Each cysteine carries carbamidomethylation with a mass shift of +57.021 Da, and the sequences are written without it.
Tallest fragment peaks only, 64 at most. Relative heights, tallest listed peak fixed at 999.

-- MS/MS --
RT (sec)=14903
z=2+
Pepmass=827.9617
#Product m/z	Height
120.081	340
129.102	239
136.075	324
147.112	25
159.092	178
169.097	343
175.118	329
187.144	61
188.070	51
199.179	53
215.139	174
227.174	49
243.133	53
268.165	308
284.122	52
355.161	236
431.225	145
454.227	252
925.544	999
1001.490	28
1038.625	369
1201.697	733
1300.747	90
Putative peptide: GEPAVYLPLAQLLDR
Match probability: 90%
PTMs: none | Theoretical neutral mass: 1653.9090 Da | Precursor error: -0.1 ppm | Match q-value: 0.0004 | Source protein: Regulator of DnaA that prevents premature reinitiation of DNA replication (hda, Q88MA6) | Position in protein: 74-88 | Organism: Pseudomonas putida
Peak assignments: Y immonium 136.075, internal PA 169.097, y1+ 175.118, internal LL-CO 199.179, internal LL 227.174, internal PAV 268.165, b3+ 284.122, b4+ 355.161, internal PAVY 431.225, b5+ 454.227, y8+ 925.544, y9+ 1038.625, y10+ 1201.697, y11+ 1300.747

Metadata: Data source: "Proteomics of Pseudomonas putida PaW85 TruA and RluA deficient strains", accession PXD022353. The sample derives from Pseudomonas putida KT2440. Recorded for this sample: strain: PaW85 (KT2440 isogenic); material: whole cells; genotype: truA deletion; medium: M9 glucose + casamino acids; time: mid-log phase. The protease here was trypsin. Tandem mass spectra were obtained on LTQ Orbitrap XL.